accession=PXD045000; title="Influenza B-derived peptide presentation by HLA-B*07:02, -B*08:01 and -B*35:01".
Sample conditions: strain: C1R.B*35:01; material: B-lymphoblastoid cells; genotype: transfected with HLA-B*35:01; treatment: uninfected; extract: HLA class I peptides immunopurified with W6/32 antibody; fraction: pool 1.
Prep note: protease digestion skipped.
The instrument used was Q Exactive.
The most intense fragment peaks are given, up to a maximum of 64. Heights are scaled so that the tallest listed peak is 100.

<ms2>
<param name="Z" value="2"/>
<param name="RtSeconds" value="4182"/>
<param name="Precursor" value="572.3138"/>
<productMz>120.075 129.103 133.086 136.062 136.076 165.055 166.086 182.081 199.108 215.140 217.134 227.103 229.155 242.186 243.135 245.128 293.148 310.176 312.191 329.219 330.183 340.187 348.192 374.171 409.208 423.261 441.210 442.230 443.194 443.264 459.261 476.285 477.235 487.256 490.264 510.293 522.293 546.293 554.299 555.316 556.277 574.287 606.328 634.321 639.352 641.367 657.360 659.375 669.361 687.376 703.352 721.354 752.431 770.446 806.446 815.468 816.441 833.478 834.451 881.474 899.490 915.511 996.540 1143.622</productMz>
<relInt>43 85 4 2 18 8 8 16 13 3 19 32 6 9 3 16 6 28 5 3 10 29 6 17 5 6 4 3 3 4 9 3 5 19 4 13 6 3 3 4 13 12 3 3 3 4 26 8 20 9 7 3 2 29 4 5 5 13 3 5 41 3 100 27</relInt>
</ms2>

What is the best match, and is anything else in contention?
FPEIFSLKY
Assignment confidence: 99%

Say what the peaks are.
136.076 -> immonium Y, 182.081 -> y1, 199.108 -> int(PE-CO), 215.140 -> int(EI-CO), 217.134 -> a2, 227.103 -> int(PE), 242.186 -> int(LK), 243.135 -> int(EI), 245.128 -> b2, 293.148 -> y2-NH3, 310.176 -> y2, 329.219 -> int(SLK), 330.183 -> int(IFS-H2O), 340.187 -> int(PEI), 348.192 -> int(IFS), 374.171 -> b3, 423.261 -> y3, 459.261 -> a4, 476.285 -> int(FSLK), 477.235 -> int(EIFS), 487.256 -> b4, 490.264 -> y8-NH3(2+), 510.293 -> y4, 574.287 -> int(PEIFS), 606.328 -> a5, 634.321 -> b5, 639.352 -> y5-H2O, 657.360 -> y5, 687.376 -> int(PEIFSL), 703.352 -> b6-H2O, 721.354 -> b6, 752.431 -> y6-H2O, 770.446 -> y6, 881.474 -> y7-H2O, 899.490 -> y7, 996.540 -> y8

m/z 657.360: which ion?
The peak at m/z 657.360 comes from y5, that is, the last 5 residues (FSLKY), charge 1+.

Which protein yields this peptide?
Interleukin-27 subunit beta (EBI3, Q14213), residues 157 to 165.

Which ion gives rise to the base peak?
The identity of the m/z 996.540 peak is y8: the last 8 residues (PEIFSLKY), charge 1+.

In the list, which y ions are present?
y1, y2, y3, y4, y5, y6, y7 and y8.